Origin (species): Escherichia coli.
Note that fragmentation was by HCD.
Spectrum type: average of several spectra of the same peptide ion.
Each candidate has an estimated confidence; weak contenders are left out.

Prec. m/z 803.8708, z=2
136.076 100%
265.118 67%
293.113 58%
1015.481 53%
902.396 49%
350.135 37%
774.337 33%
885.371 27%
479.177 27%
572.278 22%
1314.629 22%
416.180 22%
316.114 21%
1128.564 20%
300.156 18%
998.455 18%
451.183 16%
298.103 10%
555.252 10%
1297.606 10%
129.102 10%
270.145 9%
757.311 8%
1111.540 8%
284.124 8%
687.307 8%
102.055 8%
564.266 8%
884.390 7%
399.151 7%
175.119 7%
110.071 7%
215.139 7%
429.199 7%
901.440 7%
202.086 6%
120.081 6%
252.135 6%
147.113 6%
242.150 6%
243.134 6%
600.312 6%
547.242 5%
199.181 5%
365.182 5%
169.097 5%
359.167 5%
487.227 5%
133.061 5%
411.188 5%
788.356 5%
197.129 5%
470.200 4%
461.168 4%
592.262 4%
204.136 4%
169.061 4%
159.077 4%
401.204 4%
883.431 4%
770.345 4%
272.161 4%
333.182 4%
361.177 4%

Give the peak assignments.
136.076 -> imm. Y | 265.118 -> a2 | 293.113 -> b2 | 1015.481 -> y9 | 902.396 -> y8 | 350.135 -> b3 | 774.337 -> y7 | 885.371 -> y8-NH3 | 479.177 -> b4 | 572.278 -> y5 | 1314.629 -> y12 | 416.180 -> y4 | 316.114 -> internal-EGE | 1128.564 -> y10 | 300.156 -> internal-GEI | 998.455 -> y9-NH3 | 451.183 -> a4 | 298.103 -> internal-EGE-H2O | 555.252 -> y5-NH3 | 1297.606 -> y12-NH3 | 757.311 -> y7-NH3 | 1111.540 -> y10-NH3 | 284.124 -> internal-PGE | 687.307 -> y6 | 102.055 -> imm. E | 564.266 -> a5 | 884.390 -> y8-H2O | 399.151 -> y4-NH3 | 215.139 -> internal-EI-CO | 429.199 -> internal-EGEI | 242.150 -> internal-IQ | 243.134 -> internal-EI | 359.167 -> internal-SDR | 487.227 -> internal-QSDR | 133.061 -> y1 | 461.168 -> b4-H2O | 592.262 -> b5

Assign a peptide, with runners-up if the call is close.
{"YEGEIIQSDRPGEN": "99%"}

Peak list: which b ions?
b2, b3, b4 and b5.

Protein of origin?
Lactaldehyde dehydrogenase (aldA, P25553), residues 122 to 135.

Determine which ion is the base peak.
m/z 136.076 corresponds to imm. Y, i.e. the immonium ion of tyrosine.

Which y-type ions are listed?
y1, y4, y5, y6, y7, y8, y9, y10 and y12.